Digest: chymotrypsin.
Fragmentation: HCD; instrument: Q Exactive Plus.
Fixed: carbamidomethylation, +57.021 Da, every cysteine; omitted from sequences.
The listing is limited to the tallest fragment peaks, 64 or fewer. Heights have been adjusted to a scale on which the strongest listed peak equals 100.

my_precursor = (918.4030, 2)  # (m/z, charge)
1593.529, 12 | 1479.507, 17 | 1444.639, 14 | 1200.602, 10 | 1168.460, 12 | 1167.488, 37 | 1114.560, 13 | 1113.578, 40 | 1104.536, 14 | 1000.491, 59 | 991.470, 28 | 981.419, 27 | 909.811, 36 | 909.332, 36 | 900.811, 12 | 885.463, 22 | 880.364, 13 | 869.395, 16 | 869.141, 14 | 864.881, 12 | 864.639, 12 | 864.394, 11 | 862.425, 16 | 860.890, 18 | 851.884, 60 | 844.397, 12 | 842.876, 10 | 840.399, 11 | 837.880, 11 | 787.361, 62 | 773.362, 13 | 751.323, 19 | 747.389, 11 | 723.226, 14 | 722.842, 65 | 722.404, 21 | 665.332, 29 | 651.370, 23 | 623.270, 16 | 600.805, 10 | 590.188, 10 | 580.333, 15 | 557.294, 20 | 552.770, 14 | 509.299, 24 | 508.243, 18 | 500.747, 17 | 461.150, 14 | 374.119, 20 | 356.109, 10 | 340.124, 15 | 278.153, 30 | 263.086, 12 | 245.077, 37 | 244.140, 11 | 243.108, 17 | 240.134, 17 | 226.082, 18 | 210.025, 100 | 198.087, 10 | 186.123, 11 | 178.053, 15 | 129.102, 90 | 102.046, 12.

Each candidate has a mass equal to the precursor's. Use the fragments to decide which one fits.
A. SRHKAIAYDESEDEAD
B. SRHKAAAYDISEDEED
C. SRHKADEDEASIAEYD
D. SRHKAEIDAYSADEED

Option B. Counting the matched b and y ions gives 4 for A, 18 for B, 4 for C and 8 for D.

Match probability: 0.99
Ions assigned:
244.14,b2
245.08,y2-H2O
263.09,y2
374.12,y3-H2O
461.15,internal-SEDE
500.75,b9++
509.30,b4
557.29,b10++
580.33,b5
600.81,b11++
651.37,b6
665.33,b12++
722.40,b7
722.84,b13++
723.23,y6
787.36,b14++
842.88,b15-H2O++
851.88,b15++
885.46,b8
1000.49,b9
1113.58,b10
1200.60,b11